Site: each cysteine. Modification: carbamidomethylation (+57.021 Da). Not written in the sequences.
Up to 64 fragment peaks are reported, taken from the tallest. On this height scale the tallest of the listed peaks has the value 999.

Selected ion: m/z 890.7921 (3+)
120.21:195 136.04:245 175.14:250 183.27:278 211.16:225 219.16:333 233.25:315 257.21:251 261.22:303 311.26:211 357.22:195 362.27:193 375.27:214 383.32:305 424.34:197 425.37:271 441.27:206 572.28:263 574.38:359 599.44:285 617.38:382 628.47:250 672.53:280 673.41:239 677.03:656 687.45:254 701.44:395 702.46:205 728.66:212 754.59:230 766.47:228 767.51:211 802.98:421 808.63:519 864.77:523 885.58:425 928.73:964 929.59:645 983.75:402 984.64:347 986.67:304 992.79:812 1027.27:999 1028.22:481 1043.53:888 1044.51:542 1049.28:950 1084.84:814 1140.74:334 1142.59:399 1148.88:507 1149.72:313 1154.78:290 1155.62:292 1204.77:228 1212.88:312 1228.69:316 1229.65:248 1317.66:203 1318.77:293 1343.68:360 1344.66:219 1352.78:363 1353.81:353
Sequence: VFQQALQGAIGTLNSCLSN(+0.98)ELHLR
Posterior probability: 0.85
Also possible: VFQQALQGAIGTLN(+0.98)SCLSNELHLR [0.05]
Mods: deamidation on N19; Formula: C115H188N34O37S; Monoisotopic mass: 2669.3595 Da; Matched intensity: 36%; From protein: ATP synthase subunit b, chloroplastic (atpF, P56759); Position in protein: 144-167
Ions assigned (best match): 120.21 F immonium | 175.14 y1 | 219.16 a2 | 357.22 b3-H2O | 375.27 b3 | 425.37 y3 | 574.38 b5 | 672.53 y11++ | 687.45 b6 | 728.66 y12++ | 766.47 y21+++ | 864.77 y15++ | 928.73 y17++ | 992.79 y18++ | 1049.28 y19++ | 1084.84 y20++ | 1142.59 y9 | 1148.88 y21++ | 1212.88 y22++ | 1343.68 y11 | 1344.66 y11 isotope

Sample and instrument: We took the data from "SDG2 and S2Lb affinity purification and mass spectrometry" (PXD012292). Origin (species): Arabidopsis thaliana. Sample details: material: seedlings; time: 10 days old. Peptides were produced with trypsin as the protease. The data come from Orbitrap Fusion. Fragment masses are of low resolution, good to about 0.5 m/z.